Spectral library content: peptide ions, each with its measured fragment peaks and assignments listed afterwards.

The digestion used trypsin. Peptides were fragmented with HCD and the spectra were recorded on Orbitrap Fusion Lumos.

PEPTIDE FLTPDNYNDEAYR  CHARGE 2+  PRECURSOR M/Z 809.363
110.072 2
120.081 41 immonium F
129.103 9
130.087 3
136.076 11 immonium Y
147.113 4
159.092 4
171.113 6 TP-CO internal
173.129 3
173.452 4
175.120 15 y1
181.098 3 TP-H2O internal
185.093 7 PD-CO internal
199.108 4 TP internal
213.088 15 PD internal
215.140 10 LT internal
233.166 100 a2
244.094 3
258.161 3
261.161 70 b2
262.120 7
277.119 4
294.182 7
296.125 6 TPD-H2O internal
314.136 4 TPD internal
316.203 6
318.183 4
327.131 14 PDN internal
338.184 8 y2
344.198 3 b3-H2O
362.209 18 b3
399.135 4
402.237 3
409.221 14 y3
417.146 3
428.179 3 TPDN internal
462.201 4
490.195 3 PDNY internal
498.204 5
538.264 23 y4
619.760 3 y10-H2O++
620.253 11 y10-NH3++
628.765 54 y10++
653.292 13 y5
661.771 3
670.284 9 y11-H2O++
670.781 9 y11-NH3++
679.289 21 y11++
719.266 3 PDNYND internal
750.308 3 y6-NH3
767.334 29 y6
805.383 6
918.466 3
930.398 19 y7
1027.414 3 y8-NH3
1044.441 33 y8
1133.556 4
1142.443 3 y9-NH3
1159.468 24 y9
1170.438 4
1239.497 4 y10-NH3
1256.521 70 y10
1313.544 3
1357.568 12 y11
Confidence in the match: firm

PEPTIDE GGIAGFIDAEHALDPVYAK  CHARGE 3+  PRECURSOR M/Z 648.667
110.072 6 immonium H
120.081 28 immonium F
129.103 30 y1-H2O
130.087 9 y1-NH3
136.076 33 immonium Y
143.118 11
147.113 23 y1
157.134 9 IA-CO internal
159.092 6
173.129 5
177.103 7
185.129 6 IA internal
185.165 7
187.145 11
197.129 6 PV internal
200.140 28 a3
201.124 6 y2-NH3
215.140 8
218.151 22 y2
226.119 5
228.135 59 b3
233.166 7
243.110 8
244.130 6
251.151 5
254.151 5
271.177 15 a4
276.135 8 AGF internal
299.172 21 b4
328.199 12
381.215 26 y3
475.268 8
507.276 6 y9++
541.336 13
544.810 7
569.847 11
577.336 87 y5
607.315 9 y11++
628.441 10
637.295 5
638.887 5
646.658 5
664.829 19 y12++
692.364 10 y6
721.371 31 y13++
752.324 5
770.351 6
794.906 22 y14++
805.445 13 y7
823.417 100 y15++
841.387 11
856.552 8
858.935 85 y16++
865.408 7
876.483 20 y8
912.424 5
1012.476 6
1013.543 19 y9
1069.496 26
1140.534 26
1142.563 9
1265.619 8
1328.649 8 y12
1336.655 5
Confidence in the match: firm